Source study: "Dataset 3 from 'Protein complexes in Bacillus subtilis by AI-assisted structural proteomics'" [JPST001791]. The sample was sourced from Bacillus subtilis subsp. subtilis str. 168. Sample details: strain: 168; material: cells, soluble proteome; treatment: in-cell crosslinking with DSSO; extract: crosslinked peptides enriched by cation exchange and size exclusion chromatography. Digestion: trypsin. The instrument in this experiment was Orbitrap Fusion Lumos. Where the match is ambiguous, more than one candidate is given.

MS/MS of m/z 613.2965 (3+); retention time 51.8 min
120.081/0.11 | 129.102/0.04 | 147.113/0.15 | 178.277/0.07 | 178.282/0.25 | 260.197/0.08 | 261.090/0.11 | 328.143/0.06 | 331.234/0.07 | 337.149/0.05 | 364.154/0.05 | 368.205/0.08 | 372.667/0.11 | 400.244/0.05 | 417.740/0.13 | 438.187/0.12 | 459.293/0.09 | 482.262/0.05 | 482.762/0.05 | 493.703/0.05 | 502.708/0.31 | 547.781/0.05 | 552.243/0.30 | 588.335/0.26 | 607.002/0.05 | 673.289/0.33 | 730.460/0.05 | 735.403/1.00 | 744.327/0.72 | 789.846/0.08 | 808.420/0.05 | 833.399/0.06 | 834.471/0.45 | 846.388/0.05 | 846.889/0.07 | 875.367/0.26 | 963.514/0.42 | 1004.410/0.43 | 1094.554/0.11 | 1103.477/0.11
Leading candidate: ERTGNDAMEVFEQALK
Confidence: 99%
Theoretical neutral mass: 1836.8676 Da
Precursor mass error: +0.0 ppm
Matched intensity: 91%
Protein: Small ribosomal subunit protein uS7 (rpsG, P21469)
Location: 52-67
Precursor neutral mass: 1836.868 Da
Order not shown by the fragments: E1-D6
Ion assignments:
120.081  immonium F
129.102  y1-H2O
147.113  y1
260.197  y2
261.090  int. ME
328.143  b6-H2O^2+
331.234  y3
337.149  b6^2+
364.154  b7-NH3^2+
368.205  y6^2+
372.667  b7^2+
417.740  y7^2+
438.187  b8^2+
459.293  y4
482.262  y8^2+
482.762  y8^2+ isotope
493.703  b9-H2O^2+
502.708  b9^2+
547.781  y9^2+
552.243  b10^2+
588.335  y5
673.289  b6
735.403  y6
744.327  b7
789.846  b14^2+
834.471  y7
846.388  b15^2+
846.889  b15^2+ isotope
875.367  b8
963.514  y8
1004.410  b9
1094.554  y9
1103.477  b10